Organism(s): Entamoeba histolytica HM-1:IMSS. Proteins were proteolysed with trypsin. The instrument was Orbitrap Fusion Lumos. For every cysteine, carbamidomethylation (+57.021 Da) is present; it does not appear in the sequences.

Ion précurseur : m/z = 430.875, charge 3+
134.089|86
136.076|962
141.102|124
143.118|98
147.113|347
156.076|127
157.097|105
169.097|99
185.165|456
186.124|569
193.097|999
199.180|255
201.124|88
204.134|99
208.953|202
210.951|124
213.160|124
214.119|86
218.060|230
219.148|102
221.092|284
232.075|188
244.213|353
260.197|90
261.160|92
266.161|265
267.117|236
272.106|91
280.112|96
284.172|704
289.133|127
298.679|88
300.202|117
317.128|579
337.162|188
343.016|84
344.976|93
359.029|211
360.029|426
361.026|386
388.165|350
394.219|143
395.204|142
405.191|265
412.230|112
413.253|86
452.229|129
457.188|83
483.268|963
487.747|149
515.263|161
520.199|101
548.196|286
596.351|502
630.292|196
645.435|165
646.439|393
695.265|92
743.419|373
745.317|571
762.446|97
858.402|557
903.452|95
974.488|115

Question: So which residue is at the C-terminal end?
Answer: Lysine, i.e. K.

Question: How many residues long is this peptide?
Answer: Residues: 11.

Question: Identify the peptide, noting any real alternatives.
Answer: CGVACFLAQHK
Posterior probability: 99%

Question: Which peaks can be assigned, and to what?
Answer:
147.113,y1
284.172,y2
412.230,y3
483.268,y4
596.351,y5
298.679,y5^2
743.419,y6
903.452,y7
452.229,y7^2
974.488,y8
487.747,y8^2
218.060,b2
317.128,b3
388.165,b4
548.196,b5
695.265,b6
266.161,y2-H2O
394.219,y3-H2O
395.204,y3-NH3
289.133,a3
520.199,a5
337.162,internal AQH

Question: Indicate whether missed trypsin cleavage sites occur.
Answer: It has none.

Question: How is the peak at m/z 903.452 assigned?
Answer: Identity of m/z 903.452: y7 - the last 7 residues (CFLAQHK), charge 1+.

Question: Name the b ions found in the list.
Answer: b2, b3, b4, b5 and b6.

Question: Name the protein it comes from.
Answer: 40S ribosomal protein S27a, putative (EHI_036530, C4M8F6), residues 113 to 123.